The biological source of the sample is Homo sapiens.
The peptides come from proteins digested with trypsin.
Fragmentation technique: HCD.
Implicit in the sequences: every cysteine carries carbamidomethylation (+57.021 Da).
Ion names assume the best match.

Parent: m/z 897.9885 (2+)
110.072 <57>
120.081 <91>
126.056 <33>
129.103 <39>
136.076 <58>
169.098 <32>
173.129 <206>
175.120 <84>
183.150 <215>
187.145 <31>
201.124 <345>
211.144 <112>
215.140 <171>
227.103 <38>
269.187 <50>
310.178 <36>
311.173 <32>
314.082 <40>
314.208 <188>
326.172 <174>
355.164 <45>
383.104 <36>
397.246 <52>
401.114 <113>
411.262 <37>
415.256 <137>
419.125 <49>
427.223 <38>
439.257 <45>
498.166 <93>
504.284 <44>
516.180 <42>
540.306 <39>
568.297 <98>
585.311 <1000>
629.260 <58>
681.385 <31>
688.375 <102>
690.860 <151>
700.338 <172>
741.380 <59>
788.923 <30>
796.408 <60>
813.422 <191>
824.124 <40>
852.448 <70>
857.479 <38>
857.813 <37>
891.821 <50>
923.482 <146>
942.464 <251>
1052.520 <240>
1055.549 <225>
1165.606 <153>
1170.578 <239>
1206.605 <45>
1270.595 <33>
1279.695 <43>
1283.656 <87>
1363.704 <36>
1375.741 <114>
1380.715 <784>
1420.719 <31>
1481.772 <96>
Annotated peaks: {"175.120": "y1 +R", "585.311": "y5", "700.338": "y6 +D", "813.422": "y7 +I", "942.464": "y8 +E", "1055.549": "y9 +L", "1170.578": "y10 +N[Deamidated]", "1283.656": "y11 +L", "1380.715": "y12 +P", "690.860": "y12++", "1481.772": "y13 +T", "741.380": "y13++", "201.124": "b2 +SL", "314.208": "b3 +L", "415.256": "b4 +T", "788.923": "y14-H2O++", "397.246": "b4-H2O", "173.129": "a2", "183.150": "internal PL-CO", "187.145": "internal LT-CO", "211.144": "internal PL", "215.140": "internal LT", "326.172": "internal PLN[Deamidated]", "439.257": "internal PLN[Deamidated]L", "568.297": "internal PLN[Deamidated]LE", "681.385": "internal PLN[Deamidated]LEI"}
Call: SLLTPLN[Deamidated]LEIDPNAQR
Confidence in the match: very strong, 99%
Modified residues: deamidation on N7 | Chemical formula: C78H131N21O27 | Mass error: +5.6 ppm | Explained intensity: 69% | Neutral mass: 1793.962 Da | Order not fixed by the main ion series: S1-L2, P12-Q15